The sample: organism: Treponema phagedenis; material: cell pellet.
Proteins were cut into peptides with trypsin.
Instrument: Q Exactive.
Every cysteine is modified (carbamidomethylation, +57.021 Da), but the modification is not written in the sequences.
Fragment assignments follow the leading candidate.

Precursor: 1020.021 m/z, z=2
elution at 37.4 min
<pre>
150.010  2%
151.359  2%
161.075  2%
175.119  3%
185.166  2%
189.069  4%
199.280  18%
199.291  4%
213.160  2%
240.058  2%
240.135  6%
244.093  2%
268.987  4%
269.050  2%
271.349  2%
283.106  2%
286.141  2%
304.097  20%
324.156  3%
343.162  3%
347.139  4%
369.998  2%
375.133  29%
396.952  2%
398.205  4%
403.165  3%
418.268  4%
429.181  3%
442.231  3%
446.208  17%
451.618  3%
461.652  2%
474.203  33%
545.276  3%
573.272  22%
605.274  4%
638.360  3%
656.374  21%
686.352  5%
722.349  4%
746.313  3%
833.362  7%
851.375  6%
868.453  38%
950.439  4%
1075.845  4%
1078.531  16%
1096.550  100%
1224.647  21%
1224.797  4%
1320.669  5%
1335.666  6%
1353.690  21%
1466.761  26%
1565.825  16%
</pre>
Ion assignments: 161.08 (a2); 185.17 (VI-CO internal); 189.07 (b2); 213.16 (VI internal); 286.14 (DAV internal); 304.10 (b3); 347.14 (a4); 375.13 (b4); 418.27 (y4); 446.21 (a5); 474.20 (b5); 545.28 (a6); 573.27 (b6); 638.36 (y6-H2O); 656.37 (y6); 686.35 (b7); 868.45 (y8); 1078.53 (y10-H2O); 1096.55 (y10); 1224.65 (y11); 1335.67 (y12-H2O); 1353.69 (y12); 1466.76 (y13); 1565.83 (y14)
Candidates:
- GMDAVVIEKPMPDHTTAVK (99%)
Chemical formula: C88H147N23O28S2; Monoisotopic mass: 2038.0227 Da; Matched intensity: 78%; Cleavages seen: 11 of 18; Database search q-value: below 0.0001; Protein: Acetate kinase (ackA, A0A0B7H073); Measured neutral mass: 2038.027 Da; Stretches of unproven order: G1-M2, P10-M11, P12-D13, H14-T15, T16-K19